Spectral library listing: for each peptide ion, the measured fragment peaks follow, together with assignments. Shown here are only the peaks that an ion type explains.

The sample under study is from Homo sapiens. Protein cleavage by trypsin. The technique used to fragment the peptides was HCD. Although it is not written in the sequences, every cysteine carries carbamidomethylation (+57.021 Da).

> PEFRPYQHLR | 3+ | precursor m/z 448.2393
102.056 | 7 imm E
110.072 | 13 imm H
120.081 | 8 imm F
136.076 | 10 imm Y
175.119 | 27 y(1)
199.108 | 25 a(2)
227.103 | 10 b(2)
288.205 | 7 y(2)
374.171 | 4 b(3)
425.261 | 9 y(3)
442.565 | 4 precursor-NH3 3+
485.270 | 4 y(7) 2+
550.295 | 7 y(8)-NH3 2+
553.325 | 4 y(4)
558.808 | 76 y(8) 2+
614.325 | 11 y(9)-H2O 2+
614.813 | 18 y(9)-NH3 2+
623.328 | 100 y(9) 2+
813.445 | 24 y(6)
Certainty: firm, 99%